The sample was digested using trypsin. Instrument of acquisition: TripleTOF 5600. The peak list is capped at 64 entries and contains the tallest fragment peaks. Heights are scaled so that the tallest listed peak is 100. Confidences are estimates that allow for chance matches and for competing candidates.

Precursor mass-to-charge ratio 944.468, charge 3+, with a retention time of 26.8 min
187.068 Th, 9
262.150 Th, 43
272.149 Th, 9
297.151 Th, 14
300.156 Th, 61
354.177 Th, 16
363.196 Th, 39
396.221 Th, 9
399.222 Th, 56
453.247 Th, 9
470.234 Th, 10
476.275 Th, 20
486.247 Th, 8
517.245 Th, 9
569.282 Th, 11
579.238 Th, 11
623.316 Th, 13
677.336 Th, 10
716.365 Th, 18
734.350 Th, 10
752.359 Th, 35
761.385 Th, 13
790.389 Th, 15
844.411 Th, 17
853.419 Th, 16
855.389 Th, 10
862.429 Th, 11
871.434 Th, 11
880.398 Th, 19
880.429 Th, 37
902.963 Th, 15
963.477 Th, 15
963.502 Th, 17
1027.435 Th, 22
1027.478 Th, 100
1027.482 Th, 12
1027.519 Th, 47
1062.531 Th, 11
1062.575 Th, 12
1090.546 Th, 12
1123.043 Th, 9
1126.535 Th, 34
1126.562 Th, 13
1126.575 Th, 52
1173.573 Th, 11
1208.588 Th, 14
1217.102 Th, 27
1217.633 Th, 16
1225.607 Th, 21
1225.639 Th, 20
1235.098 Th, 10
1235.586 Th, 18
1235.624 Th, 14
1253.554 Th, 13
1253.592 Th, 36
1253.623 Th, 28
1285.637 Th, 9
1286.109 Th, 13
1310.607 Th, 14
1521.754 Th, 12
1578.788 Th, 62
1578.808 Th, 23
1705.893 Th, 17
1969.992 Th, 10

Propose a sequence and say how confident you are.
DALVSTFQDLYGPAQVVFQEM[Oxidation]ITSR [99%]

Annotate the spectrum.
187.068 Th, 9 b2
262.150 Th, 43 y2
272.149 Th, 9 ?
297.151 Th, 14 int. PAQ
300.156 Th, 61 b3
354.177 Th, 16 int. GPAQ
363.196 Th, 39 y3
396.221 Th, 9 int. PAQV
399.222 Th, 56 b4
453.247 Th, 9 ?
470.234 Th, 10 ?
476.275 Th, 20 y4
486.247 Th, 8 b5
517.245 Th, 9 ?
569.282 Th, 11 b6-H2O
579.238 Th, 11 ?
623.316 Th, 13 y5
677.336 Th, 10 y11²⁺
716.365 Th, 18 b7-H2O
734.350 Th, 10 b7
752.359 Th, 35 y6
761.385 Th, 13 y13²⁺
790.389 Th, 15 ?
844.411 Th, 17 b8-H2O
853.419 Th, 16 ?
855.389 Th, 10 ?
862.429 Th, 11 b8
871.434 Th, 11 y15²⁺
880.398 Th, 19 ?
880.429 Th, 37 y7
902.963 Th, 15 ?
963.477 Th, 15 y8-CH4SO
963.502 Th, 17 ?
1027.435 Th, 22 ?
1027.478 Th, 100 ?
1027.482 Th, 12 y8
1027.519 Th, 47 ?
1062.531 Th, 11 a10
1062.575 Th, 12 ?
1090.546 Th, 12 b10
1123.043 Th, 9 y19²⁺
1126.535 Th, 34 ?
1126.562 Th, 13 y9
1126.575 Th, 52 ?
1173.573 Th, 11 y20²⁺
1208.588 Th, 14 y10-NH3
1217.102 Th, 27 y21²⁺
1217.633 Th, 16 ?
1225.607 Th, 21 a11
1225.639 Th, 20 y10
1235.098 Th, 10 ?
1235.586 Th, 18 b11-H2O
1235.624 Th, 14 ?
1253.554 Th, 13 ?
1253.592 Th, 36 b11
1253.623 Th, 28 ?
1285.637 Th, 9 ?
1286.109 Th, 13 ?
1310.607 Th, 14 b12
1521.754 Th, 12 y13
1578.788 Th, 62 y14
1578.808 Th, 23 ?
1705.893 Th, 17 b16
1969.992 Th, 10 y17

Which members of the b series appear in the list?
b2, b3, b4, b5, b7, b8, b10, b11, b12 and b16.

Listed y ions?
y2, y3, y4, y5, y6, y7, y8, y9, y10, y11, y13, y14, y15, y17, y19, y20 and y21.

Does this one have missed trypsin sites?
Missed sites: 0.

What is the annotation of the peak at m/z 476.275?
m/z 476.275 is labelled y4, which refers to the last 4 residues (ITSR), charge 1+.